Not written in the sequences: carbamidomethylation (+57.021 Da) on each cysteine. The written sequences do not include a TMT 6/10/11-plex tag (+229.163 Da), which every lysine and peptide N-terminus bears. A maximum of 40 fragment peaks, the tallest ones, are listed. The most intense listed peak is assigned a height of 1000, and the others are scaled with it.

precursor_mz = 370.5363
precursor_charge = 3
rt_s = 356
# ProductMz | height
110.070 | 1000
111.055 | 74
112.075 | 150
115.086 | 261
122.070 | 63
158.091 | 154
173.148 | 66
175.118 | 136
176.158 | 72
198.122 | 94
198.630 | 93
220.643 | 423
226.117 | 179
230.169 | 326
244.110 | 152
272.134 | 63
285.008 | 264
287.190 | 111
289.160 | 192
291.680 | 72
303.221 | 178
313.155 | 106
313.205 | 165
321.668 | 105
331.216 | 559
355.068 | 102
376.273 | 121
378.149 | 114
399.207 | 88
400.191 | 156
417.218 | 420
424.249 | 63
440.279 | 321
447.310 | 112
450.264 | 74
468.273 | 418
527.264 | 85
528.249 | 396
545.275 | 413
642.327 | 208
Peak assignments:
175.12: y1
289.16: y3
417.22: y4
545.28: y5
642.33: y6
321.67: y6++
331.22: b1
468.27: b2
158.09: y1-NH3
272.13: y3-NH3
399.21: y4-H2O
400.19: y4-NH3
528.25: y5-NH3
313.16: y6-NH3++
450.26: b2-H2O
303.22: a1
440.28: a2
198.12: int PQ-CO
226.12: int PQ
110.07: imm H
230.17: cleaved tag
Best candidate: THPQQGGR 99%
Monoisotopic mass: 1108.5940 Da; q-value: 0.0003; Measured neutral mass: 1108.587 Da

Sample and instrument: Protein digestion was performed with trypsin. Which fragmentation method? HCD.